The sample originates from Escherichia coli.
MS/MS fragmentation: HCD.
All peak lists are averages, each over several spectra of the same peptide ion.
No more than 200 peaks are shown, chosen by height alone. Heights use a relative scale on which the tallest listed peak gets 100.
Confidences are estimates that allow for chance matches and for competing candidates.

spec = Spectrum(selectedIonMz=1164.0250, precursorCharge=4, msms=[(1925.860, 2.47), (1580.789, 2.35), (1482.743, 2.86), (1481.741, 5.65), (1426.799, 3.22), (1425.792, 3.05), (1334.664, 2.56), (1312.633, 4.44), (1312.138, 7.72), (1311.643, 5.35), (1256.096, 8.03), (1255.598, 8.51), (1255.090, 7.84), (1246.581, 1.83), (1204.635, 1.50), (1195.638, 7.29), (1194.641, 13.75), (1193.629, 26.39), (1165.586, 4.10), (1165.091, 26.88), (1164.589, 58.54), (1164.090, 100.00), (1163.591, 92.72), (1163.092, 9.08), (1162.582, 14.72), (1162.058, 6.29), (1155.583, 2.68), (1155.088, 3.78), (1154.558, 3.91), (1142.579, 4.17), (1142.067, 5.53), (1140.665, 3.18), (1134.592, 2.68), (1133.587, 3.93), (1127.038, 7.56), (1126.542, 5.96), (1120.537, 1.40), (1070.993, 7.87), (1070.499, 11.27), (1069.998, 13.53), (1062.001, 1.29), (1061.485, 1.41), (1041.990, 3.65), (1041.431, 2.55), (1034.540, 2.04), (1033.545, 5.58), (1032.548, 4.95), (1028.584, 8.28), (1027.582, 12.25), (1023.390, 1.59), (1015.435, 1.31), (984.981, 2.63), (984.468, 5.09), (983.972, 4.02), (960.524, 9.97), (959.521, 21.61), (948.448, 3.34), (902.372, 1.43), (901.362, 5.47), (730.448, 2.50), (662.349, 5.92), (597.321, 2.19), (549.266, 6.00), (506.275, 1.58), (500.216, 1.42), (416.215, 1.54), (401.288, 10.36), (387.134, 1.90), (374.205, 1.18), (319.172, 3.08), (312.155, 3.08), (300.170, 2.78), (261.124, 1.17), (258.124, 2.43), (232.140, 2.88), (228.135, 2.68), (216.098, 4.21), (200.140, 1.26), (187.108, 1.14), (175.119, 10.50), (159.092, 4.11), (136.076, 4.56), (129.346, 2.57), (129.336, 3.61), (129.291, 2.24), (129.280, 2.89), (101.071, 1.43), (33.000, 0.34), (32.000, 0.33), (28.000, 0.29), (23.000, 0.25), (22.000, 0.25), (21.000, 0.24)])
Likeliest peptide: SQSDC[Carbamidomethyl]SVNYGLN[Deamidated]EYAN[Deamidated]NIIWAIGDAC[Carbamidomethyl]EENGLPHPTVITESGR
Confidence in the match: 0.30
Lower-ranked matches: SQSDC[Carbamidomethyl]SVNYGLN[Deamidated]EYANN[Deamidated]IIWAIGDAC[Carbamidomethyl]EENGLPHPTVITESGR 0.25; SQSDC[Carbamidomethyl]SVNYGLNEYAN[Deamidated]N[Deamidated]IIWAIGDAC[Carbamidomethyl]EENGLPHPTVITESGR 0.25; other 0.20
The peaks do not settle the modification site.
Fragment ions under the best match:
101.071 Imm-Q
136.076 Imm-Y
159.092 Imm-W
175.119 y1
187.108 SV internal
200.140 NI-CO internal
216.098 b2
228.135 NI internal
232.140 y2
258.124 WA internal
300.170 IW internal
319.172 y3
549.266 y5
597.321 y11^2+
662.349 y6
948.448 y17^2+
959.521 y9
960.524 y9 iso1
983.972 y18^2+
984.468 y18^2+ iso1
984.981 y18^2+ iso2
1023.390 b9-H2O
1061.485 y20-NH3^2+
1062.001 y20-NH3^2+ iso1
1069.998 y20^2+
1070.499 y20^2+ iso1
1070.993 y20^2+ iso2
1126.542 y21^2+
1127.038 y21^2+ iso1
1162.058 y22^2+
1193.629 y11
1194.641 y11 iso1
1195.638 y11 iso2
1246.581 y23-NH3^2+
1255.090 y23^2+
1255.598 y23^2+ iso1
1256.096 y23^2+ iso2
1311.643 y24^2+
1312.138 y24^2+ iso1
1312.633 y24^2+ iso2